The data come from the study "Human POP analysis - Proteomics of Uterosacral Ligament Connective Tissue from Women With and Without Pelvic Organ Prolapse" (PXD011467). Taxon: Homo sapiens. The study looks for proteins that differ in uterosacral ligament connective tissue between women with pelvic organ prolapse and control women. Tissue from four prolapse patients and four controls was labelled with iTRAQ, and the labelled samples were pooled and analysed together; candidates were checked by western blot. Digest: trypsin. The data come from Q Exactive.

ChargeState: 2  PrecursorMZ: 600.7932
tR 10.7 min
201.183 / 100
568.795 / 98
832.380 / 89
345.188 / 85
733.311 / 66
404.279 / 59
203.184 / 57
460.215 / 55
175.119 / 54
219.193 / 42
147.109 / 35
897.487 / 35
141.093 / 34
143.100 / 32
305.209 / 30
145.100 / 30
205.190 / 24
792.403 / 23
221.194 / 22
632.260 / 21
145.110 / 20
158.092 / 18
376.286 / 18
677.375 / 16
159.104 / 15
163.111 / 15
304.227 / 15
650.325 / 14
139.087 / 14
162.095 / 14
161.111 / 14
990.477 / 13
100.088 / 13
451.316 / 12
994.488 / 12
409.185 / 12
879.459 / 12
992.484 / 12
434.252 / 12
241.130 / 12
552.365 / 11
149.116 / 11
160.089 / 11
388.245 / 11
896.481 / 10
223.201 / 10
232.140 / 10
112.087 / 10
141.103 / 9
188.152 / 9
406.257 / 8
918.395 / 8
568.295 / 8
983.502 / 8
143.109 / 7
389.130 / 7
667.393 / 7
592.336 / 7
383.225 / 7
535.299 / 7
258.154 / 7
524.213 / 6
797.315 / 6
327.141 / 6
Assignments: 175.12 [y1+], 409.19 [y3+], 524.21 [y4+], 797.32 [y7+], 404.28 [b1+], 677.38 [b4+], 792.40 [b5+], 158.09 [y1-NH3+], 258.15 [y2-CH4SO+], 345.19 [y3-CH4SO+], 460.22 [y4-CH4SO+], 632.26 [y6-CH4SO+], 733.31 [y7-CH4SO+], 376.29 [a1+], 568.80 [parent-CH4SO++], 112.09 [imm. R-NH3]
Best hit: (itraq8)-VTGDDSM(ox)R
ID confidence: 90%
PTMs: an iTRAQ 8-plex tag on the N-terminus and oxidation on M7; Chemical formula: C40[13C]7H81N14[15N]O19S; Theoretical neutral mass: 1199.5759 Da; Precursor error: -3.4 ppm; Backbone bonds with an ion: 4 of 7; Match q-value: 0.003; Protein: Filamin-A (FLNA, P21333); Residues: 1952-1959; Measured neutral mass: 1199.572 Da; Order not shown by the fragments: T2-D4, S6-M7